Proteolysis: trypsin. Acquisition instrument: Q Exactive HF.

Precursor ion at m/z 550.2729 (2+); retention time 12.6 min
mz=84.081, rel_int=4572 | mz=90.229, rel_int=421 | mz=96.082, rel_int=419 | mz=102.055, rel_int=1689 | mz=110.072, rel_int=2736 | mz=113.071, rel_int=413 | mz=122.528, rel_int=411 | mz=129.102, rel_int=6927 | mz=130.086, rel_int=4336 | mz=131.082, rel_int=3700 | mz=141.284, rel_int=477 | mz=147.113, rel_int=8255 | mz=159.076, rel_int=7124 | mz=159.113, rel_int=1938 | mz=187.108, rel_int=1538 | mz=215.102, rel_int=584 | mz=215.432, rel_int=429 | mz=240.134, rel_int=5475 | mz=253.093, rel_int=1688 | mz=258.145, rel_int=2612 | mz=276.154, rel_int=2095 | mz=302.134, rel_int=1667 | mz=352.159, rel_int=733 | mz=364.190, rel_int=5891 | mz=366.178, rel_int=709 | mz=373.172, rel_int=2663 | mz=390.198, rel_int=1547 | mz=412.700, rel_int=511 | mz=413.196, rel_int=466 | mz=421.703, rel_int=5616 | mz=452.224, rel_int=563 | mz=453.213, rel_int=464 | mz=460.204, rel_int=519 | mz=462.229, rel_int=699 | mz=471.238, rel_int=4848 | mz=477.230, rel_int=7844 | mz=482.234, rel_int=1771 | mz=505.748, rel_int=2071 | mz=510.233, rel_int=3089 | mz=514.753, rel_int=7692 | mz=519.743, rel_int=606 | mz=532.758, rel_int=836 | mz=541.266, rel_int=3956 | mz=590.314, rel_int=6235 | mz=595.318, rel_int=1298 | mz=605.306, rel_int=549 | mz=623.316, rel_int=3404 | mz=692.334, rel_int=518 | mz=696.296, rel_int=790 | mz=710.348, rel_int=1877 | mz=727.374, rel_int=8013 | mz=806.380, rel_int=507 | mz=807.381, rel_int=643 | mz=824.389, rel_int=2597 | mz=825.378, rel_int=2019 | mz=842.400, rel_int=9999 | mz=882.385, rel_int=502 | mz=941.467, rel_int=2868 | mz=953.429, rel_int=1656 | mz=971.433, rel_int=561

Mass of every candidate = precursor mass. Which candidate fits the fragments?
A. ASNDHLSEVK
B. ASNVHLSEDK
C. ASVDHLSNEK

ASVDHLSNEK, choice C. Matched b and y ions: 6 for A, 6 for B and 21 for C.

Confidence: near certain, 99%
Fragment matches:
y7: 842.400
y1: 147.113
y6: 727.374
y4: 477.230
y9++: 514.753
b2: 159.076
y1-H2O: 129.102
y5: 590.314
y6++: 364.190
y7++: 421.703
b3-H2O: 240.134
y8++: 471.238
Imm-K-NH3: 84.081
y1-NH3: 130.086
precursor-H2O++: 541.266
a2: 131.082
b6: 623.316
b5: 510.233
y8: 941.467
Imm-H: 110.072
b4: 373.172
b3: 258.145
b8: 824.389
y2: 276.154
y9-H2O++: 505.748
y7-NH3: 825.378
internal-SV-CO: 159.113
b7: 710.348
a5: 482.234
Imm-E: 102.055
internal-DH: 253.093
internal-SVD: 302.134
b9: 953.429
y3: 390.198
internal-SV: 187.108
a6: 595.318
internal-VDH: 352.159
internal-DHL: 366.178
y8-H2O++: 462.229
internal-VD: 215.102
internal-HLSN: 452.224
b6-H2O: 605.306
y4-NH3: 460.204
b7-H2O: 692.334
b8++: 412.700
b8-H2O: 806.380